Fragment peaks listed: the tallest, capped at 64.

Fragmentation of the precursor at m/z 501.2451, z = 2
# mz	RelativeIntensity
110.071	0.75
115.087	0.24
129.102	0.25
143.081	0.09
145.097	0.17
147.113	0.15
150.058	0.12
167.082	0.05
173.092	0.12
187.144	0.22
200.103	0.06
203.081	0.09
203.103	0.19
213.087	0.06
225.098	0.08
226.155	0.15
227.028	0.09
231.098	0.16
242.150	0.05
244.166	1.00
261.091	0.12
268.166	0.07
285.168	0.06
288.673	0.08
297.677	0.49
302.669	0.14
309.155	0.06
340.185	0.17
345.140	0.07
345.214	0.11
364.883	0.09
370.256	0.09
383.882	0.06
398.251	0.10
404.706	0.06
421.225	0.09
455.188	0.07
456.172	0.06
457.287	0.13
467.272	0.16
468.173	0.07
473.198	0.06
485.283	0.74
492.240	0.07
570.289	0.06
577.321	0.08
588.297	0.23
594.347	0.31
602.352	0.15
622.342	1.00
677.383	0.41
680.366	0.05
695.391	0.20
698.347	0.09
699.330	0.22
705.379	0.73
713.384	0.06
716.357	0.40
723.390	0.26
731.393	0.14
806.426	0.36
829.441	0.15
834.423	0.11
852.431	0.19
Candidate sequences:
1) RQISHTEM (confidence 0.99)
Modifications: none | Calculated mass: 1000.4760 Da | Intensity explained: 43% | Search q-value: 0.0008 | From protein: DNA damage-binding protein 1 (DDB1, Q16531) | Residues: 527-534
Marked peaks: H immonium (110.07); y1 (150.06); y2-H2O (261.09); b2 (285.17); b5-H2O^2+ (302.67); a3 (370.26); b3 (398.25); int SHTE (455.19); a4 (457.29); b4-H2O (467.27); b4 (485.28); precursor-H2O^2+ (492.24); a5 (594.35); b5 (622.34); a6 (695.39); b6-H2O (705.38); b6 (723.39); b7-H2O (834.42); b7 (852.43)
Probably mixed in: ATIQNETPK [z=2] - y1 (147.11); b2 (173.09); y2 (244.17); y3 (345.21); y5 (588.30); y6 (716.36); y7 (829.44)

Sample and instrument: Sample: Homo sapiens. Sample conditions: material: lung tumor tissue; clinical group: non-small cell lung carcinoma; extract: MHC class I immunoprecipitation (W6/32), eluted peptides. No protease was added before measurement. Which instrument? orbitrap.